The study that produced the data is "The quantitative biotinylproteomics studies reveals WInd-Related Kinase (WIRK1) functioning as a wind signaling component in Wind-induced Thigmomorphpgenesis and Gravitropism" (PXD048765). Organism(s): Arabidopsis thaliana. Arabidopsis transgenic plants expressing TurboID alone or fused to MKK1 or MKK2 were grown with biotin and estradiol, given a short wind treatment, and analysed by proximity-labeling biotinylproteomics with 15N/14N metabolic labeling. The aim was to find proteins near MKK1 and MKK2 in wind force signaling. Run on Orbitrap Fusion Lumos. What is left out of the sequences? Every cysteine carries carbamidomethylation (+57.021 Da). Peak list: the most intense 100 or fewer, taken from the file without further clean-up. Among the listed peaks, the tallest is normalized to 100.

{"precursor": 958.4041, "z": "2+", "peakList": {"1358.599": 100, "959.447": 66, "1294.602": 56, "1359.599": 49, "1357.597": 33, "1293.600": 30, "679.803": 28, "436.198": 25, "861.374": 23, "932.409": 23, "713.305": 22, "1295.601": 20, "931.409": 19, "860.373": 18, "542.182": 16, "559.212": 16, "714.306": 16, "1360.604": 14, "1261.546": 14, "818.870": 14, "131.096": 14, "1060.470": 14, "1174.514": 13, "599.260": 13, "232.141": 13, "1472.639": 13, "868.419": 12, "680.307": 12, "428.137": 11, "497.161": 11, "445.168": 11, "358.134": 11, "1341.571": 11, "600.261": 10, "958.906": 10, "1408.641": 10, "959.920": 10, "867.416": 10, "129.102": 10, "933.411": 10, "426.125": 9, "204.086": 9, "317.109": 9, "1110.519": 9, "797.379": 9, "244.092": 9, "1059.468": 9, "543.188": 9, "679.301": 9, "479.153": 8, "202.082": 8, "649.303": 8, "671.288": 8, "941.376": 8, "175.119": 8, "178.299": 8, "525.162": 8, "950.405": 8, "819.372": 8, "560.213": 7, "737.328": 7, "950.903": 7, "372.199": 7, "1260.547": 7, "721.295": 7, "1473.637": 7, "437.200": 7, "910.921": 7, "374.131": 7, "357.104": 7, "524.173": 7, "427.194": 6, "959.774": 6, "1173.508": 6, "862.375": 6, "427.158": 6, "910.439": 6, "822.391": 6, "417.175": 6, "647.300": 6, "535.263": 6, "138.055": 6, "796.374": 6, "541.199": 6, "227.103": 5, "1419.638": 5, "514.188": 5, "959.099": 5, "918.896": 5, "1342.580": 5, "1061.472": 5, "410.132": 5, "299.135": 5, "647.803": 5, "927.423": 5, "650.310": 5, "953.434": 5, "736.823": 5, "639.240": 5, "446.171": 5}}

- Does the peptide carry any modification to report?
  Yes, as follows: oxidation on M16.

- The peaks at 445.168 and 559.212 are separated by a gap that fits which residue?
  The gap equals 114.044 and corresponds to asparagine (N), which has a residue mass of 114.043.

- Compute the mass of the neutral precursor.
  Neutral mass = 2 × (m/z − 1.00728) = 1914.794 Da.

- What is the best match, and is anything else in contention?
  * SNDGANPSNQAFNYGM[Oxidation]GR: 0.99

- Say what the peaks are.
  y1+ 175.119
y2+ 232.141
y4+ 436.198
y5+ 599.260
y6+ 713.305
y7+ 860.373
y8+ 931.409
y9+ 1059.468
y10+ 1173.508
y11+ 1260.547
y12+ 1357.597
y12++ 679.301
b2+ 202.082
b3+ 317.109
b4+ 374.131
b5+ 445.168
b6+ 559.212
y4-CH4SO+ 372.199
y5-CH4SO+ 535.263
y6-CH4SO+ 649.303
y7-CH4SO+ 796.374
y8-CH4SO+ 867.416
y12-CH4SO+ 1293.600
y12-CH4SO++ 647.300
b4-NH3+ 357.104
b5-H2O+ 427.158
b5-NH3+ 428.137
b6-H2O+ 541.199
b6-NH3+ 542.182
b7-NH3+ 639.240
a5+ 417.175
internal DGA 244.092
internal NPS 299.135
internal NDGA 358.134
internal PSNQ 427.194
y4+ 13C 437.200
b5+ 13C 446.171
b6-NH3+ 13C 543.188
b6+ 13C 560.213
y12-CH4SO++ 13C 647.803
y6-CH4SO+ 13C 650.310
y6+ 13C 714.306

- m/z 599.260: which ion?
  m/z: 599.260 | Ion: y5+ | Description: the last 5 residues (YGMGR), charge 1+